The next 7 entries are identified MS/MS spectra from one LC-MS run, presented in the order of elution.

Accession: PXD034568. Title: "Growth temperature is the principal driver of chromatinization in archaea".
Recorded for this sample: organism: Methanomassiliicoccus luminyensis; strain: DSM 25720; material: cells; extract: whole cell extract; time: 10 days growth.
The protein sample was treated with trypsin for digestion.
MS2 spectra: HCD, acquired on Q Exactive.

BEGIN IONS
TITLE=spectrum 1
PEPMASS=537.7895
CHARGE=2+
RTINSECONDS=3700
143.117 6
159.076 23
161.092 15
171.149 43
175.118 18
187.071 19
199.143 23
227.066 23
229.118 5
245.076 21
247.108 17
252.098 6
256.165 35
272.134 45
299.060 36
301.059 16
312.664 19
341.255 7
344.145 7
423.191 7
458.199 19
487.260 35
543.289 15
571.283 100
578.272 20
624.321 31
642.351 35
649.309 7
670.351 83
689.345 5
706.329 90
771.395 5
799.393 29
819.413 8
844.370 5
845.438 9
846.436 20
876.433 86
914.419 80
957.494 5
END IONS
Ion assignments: 171.149 [a2], 175.118 [y1], 199.143 [b2], 256.165 [b3], 578.272 [y5], 649.309 [y6], 706.329 [y7], 819.413 [y8], 876.433 [y9], 957.494 [y10-H2O]
Best hit: VVGIGAGQMSR
Match probability: 0.95
Modified residues: none | Elemental formula: C44H79N15O14S | Precursor error: -0.7 ppm | Share of listed intensity explained: 31% | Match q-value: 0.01 | Protein: IMP cyclohydrolase /phosphoribosylaminoimidazolecarboxamide formyltransferase (MMINT_00450, R9T711)

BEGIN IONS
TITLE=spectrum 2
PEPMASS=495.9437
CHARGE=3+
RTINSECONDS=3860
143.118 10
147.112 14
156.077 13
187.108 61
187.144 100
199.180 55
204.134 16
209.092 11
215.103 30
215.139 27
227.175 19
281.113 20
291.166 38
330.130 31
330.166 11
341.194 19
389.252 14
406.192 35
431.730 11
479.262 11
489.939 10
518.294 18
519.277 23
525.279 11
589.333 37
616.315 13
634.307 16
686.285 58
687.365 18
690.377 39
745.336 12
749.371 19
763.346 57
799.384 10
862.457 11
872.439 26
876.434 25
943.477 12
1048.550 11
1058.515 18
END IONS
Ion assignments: 147.112 [y1], 187.108 [y2-NH3], 204.134 [y2], 209.092 [b2-NH3], 341.194 [y3], 431.730 [y8++], 489.939 [parent-H2O+++], 749.371 [y7], 862.457 [y8], 1048.550 [y10]
Best hit: QPIVSVLGHVDHGK
Match probability: 0.85
Alternatives: another sequence or form - 0.15
Modified residues: none | Elemental formula: C66H108N20O19 | Precursor error: -0.5 ppm | Share of listed intensity explained: 18% | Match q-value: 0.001 | Protein: Probable translation initiation factor IF-2 (infB, R9T8A9)

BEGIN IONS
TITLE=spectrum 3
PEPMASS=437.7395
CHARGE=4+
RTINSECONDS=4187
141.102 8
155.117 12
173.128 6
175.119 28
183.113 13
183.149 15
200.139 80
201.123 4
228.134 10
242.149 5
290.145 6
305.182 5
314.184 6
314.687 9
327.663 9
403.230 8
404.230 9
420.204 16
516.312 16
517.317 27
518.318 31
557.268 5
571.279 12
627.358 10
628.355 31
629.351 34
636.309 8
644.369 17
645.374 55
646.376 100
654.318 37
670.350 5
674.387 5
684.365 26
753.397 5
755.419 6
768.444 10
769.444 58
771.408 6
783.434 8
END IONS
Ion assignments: 305.182 [y3], 327.663 [y6++], 420.204 [y4], 557.268 [y5], 636.309 [y6-H2O], 654.318 [y6], 684.365 [b6], 783.434 [b7]
Best hit: IGRIEDVTPIPHDGTK
Match probability: 0.90
Modified residues: none | Elemental formula: C76H126N22O25 | Precursor error: +1.4 ppm | Share of listed intensity explained: 15% | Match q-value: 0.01

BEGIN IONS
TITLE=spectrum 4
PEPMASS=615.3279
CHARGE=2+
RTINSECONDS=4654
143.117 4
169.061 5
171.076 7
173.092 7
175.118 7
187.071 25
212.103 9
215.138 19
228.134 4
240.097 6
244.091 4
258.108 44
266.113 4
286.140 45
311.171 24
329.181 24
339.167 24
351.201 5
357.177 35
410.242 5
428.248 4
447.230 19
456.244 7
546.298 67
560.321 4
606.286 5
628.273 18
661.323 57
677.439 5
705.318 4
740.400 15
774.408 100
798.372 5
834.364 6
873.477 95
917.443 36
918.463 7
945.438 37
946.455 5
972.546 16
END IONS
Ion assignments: 169.061 [b2-H2O], 175.118 [y1], 187.071 [b2], 228.134 [internal GAV], 240.097 [b3-H2O], 258.108 [b3], 329.181 [a4], 339.167 [b4-H2O], 357.177 [b4], 428.248 [a5], 447.230 [y4], 456.244 [b5], 546.298 [y5], 661.323 [y6], 774.408 [y7], 873.477 [y8], 972.546 [y9]
Best hit: EGAVVIDVGTNR
Match probability: 0.99
Modified residues: none | Elemental formula: C51H88N16O19 | Precursor error: +0.1 ppm | Share of listed intensity explained: 66% | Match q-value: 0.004

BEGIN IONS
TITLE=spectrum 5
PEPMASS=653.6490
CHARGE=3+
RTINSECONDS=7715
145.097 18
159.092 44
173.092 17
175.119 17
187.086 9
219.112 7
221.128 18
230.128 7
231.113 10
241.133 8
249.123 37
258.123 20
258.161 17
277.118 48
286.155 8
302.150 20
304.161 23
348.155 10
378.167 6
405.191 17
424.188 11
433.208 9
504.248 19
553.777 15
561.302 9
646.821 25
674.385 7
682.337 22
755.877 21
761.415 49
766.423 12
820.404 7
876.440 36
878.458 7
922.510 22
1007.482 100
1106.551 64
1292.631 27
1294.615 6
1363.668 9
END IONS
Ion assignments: 145.097 [a2], 159.092 [immonium W], 173.092 [b2], 175.119 [y1], 219.112 [internal FA], 221.128 [internal TF-CO], 230.128 [internal AW-CO], 231.113 [internal TF-H2O], 249.123 [internal TF], 258.123 [internal AW], 277.118 [internal FE], 286.155 [y2-H2O], 302.150 [b3-H2O], 304.161 [y2], 348.155 [internal EFA], 378.167 [internal TFE], 405.191 [internal FAW], 424.188 [internal FEF], 433.208 [y3], 504.248 [y8++], 553.777 [y9++], 561.302 [y4], 646.821 [y10++], 674.385 [y5], 682.337 [y11++], 755.877 [y12++], 761.415 [y6], 820.404 [y13++], 876.440 [y7], 1007.482 [y8], 1106.551 [y9], 1292.631 [y10], 1363.668 [y11]
Best hit: ATFEFAWVMDSLKEER
Match probability: 0.99
Modified residues: none | Elemental formula: C89H131N21O27S | Precursor error: +0.4 ppm | Share of listed intensity explained: 90% | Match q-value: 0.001 | Protein: Elongation factor 1-alpha (tuf, R9TAT2)

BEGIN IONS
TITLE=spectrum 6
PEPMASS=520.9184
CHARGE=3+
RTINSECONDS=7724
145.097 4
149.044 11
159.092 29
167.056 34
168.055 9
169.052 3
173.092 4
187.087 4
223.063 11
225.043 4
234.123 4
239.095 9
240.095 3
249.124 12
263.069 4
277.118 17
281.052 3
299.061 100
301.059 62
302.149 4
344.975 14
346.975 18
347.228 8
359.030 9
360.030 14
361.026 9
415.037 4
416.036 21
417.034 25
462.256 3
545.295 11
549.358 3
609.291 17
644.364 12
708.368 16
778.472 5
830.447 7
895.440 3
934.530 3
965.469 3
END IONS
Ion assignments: 145.097 [a2], 159.092 [immonium W], 173.092 [b2], 302.149 [b3-H2O], 347.228 [y3], 462.256 [y4], 545.295 [y5-CH4SO], 609.291 [y5], 644.364 [y6-CH4SO], 965.469 [y8]
Best hit: ATFEFAWVM[Oxidation]DSLK
Match probability: 0.99
Modified residues: oxidation on M9 | Elemental formula: C73H105N15O21S | Precursor error: +0.2 ppm | Share of listed intensity explained: 18% | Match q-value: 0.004 | Protein: Elongation factor 1-alpha (tuf, R9TAT2)

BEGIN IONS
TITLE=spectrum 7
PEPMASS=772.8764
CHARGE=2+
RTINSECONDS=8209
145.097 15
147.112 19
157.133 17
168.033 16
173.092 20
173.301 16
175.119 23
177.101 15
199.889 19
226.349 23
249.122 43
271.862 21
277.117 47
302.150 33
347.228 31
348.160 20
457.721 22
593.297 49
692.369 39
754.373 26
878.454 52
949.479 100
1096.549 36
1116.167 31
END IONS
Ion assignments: 145.097 [a2], 147.112 [y1], 173.092 [b2], 249.122 [internal TF], 277.117 [internal FE], 302.150 [b3-H2O], 347.228 [y3], 593.297 [y5], 692.369 [y6], 878.454 [y7], 949.479 [y8], 1096.549 [y9]
Best hit: ATFEFAWVMDSLK
Match probability: 0.99
Modified residues: none | Elemental formula: C73H105N15O20S | Precursor error: +0.1 ppm | Share of listed intensity explained: 66% | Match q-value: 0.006 | Protein: Elongation factor 1-alpha (tuf, R9TAT2)